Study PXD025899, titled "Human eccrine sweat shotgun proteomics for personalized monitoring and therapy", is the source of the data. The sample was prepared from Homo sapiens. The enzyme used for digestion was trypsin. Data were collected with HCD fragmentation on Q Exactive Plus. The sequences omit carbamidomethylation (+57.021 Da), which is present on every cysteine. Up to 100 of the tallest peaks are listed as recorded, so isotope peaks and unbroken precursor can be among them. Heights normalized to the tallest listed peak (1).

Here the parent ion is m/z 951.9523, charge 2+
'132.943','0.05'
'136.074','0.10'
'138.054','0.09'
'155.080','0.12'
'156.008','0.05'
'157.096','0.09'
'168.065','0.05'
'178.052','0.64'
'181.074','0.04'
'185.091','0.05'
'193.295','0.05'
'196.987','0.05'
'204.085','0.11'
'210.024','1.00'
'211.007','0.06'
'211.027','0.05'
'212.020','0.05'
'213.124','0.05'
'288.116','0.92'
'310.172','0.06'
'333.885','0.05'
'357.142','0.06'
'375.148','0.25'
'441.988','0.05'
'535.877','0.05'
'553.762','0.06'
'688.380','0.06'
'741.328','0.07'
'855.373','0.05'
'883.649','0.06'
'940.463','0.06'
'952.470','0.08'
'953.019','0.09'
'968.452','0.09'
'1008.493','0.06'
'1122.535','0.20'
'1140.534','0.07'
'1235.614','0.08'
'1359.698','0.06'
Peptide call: TSQTWHGGIATIFQSPGD - 0.90
Mods: none | Theoretical neutral mass: 1901.8908 Da | Precursor error: -0.4 ppm | Share of listed intensity explained: 35% | Source protein: Gamma-glutamylcyclotransferase (GGCT, O75223) | Protein positions: 60-77 | Taxon: Homo sapiens | Specificity: one end was not made by the enzyme | Residues the ladder does not order: T1-H6, A10-T11, I12-Q14, P16-D18
Peak labels:
y3 288.116
y4 375.148
b6 741.328
b8 855.373
b9 968.452
b11 1140.534
y4-H2O 357.142
b11-H2O 1122.535
b12-H2O 1235.614
a9 940.463